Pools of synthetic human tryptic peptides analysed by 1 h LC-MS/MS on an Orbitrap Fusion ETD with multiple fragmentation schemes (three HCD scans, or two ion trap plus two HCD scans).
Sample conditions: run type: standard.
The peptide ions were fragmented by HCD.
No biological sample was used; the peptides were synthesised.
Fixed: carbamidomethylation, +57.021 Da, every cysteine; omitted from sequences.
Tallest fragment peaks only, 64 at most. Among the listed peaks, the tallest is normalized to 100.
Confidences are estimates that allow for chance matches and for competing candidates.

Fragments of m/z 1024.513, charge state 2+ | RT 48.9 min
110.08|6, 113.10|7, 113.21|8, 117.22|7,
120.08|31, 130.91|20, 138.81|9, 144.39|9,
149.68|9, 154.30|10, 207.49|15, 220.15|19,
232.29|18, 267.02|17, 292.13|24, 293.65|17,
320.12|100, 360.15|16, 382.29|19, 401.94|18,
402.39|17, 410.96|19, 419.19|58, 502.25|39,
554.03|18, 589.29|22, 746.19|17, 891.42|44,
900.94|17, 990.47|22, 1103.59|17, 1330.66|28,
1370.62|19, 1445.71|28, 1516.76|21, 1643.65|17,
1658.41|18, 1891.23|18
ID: DGFVIADVQLVTSNSPEEK
Certainty: high, 90%
Modifications: none
Calculated monoisotopic mass: 2047.0110 Da
Matched intensity: 47%
Bonds covered: 8 of 18
Ions assigned: {"Imm-F": 120.08, "a3": 292.13, "b3": 320.12, "b4": 419.19, "y4": 502.25, "y5": 589.29, "y8": 891.42, "y9": 990.47, "y13": 1445.71, "y14": 1516.76}